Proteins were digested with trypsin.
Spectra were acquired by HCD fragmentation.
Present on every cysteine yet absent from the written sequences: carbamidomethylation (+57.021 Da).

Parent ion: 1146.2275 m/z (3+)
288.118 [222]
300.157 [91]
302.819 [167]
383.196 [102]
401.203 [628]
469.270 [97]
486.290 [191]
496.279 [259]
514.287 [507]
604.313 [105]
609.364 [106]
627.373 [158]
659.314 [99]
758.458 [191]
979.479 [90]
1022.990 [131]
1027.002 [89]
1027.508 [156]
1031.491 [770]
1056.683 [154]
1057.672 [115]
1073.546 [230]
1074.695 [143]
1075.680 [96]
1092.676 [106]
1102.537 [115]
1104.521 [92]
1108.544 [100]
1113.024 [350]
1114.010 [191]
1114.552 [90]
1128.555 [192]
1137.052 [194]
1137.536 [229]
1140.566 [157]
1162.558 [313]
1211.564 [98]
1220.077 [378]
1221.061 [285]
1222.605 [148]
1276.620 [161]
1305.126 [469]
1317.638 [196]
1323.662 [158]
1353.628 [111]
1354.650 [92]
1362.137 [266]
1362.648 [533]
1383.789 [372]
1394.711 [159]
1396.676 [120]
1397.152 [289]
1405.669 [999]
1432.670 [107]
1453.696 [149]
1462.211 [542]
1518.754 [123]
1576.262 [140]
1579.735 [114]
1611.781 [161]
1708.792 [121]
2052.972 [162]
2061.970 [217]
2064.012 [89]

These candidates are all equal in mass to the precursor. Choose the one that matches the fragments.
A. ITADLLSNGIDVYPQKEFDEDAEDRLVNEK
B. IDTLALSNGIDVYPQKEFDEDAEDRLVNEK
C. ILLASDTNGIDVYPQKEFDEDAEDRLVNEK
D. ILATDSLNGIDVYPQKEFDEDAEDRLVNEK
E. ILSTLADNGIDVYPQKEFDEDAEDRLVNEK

A

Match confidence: 99%
Interpreted peaks: 288.12 -> internal TAD | 300.16 -> internal ADL | 383.20 -> b4-H2O | 401.20 -> b4 | 486.29 -> a5 | 496.28 -> b5-H2O | 514.29 -> b5 | 609.36 -> b6-H2O | 627.37 -> b6 | 659.31 -> y11 2+ | 758.46 -> y6 | 1022.99 -> y17-NH3 2+ | 1031.49 -> y17 2+ | 1073.55 -> y9 | 1104.52 -> y18-NH3 2+ | 1108.54 -> y29 3+ | 1113.02 -> y18 2+ | 1140.57 -> p-NH3 3+ | 1162.56 -> y19 2+ | 1211.56 -> y20-NH3 2+ | 1220.08 -> y20 2+ | 1276.62 -> y21 2+ | 1305.13 -> y22 2+ | 1317.64 -> y11 | 1353.63 -> y23-NH3 2+ | 1362.14 -> y23 2+ | 1362.65 -> y23 2+ M+1 | 1396.68 -> y24-H2O 2+ | 1397.15 -> y24-NH3 2+ | 1405.67 -> y24 2+ | 1432.67 -> y12 | 1453.70 -> y25-NH3 2+ | 1462.21 -> y25 2+ | 1518.75 -> y26 2+ | 1576.26 -> y27 2+ | 1579.74 -> y13 | 1611.78 -> y28 2+ | 1708.79 -> y14 | 2061.97 -> y17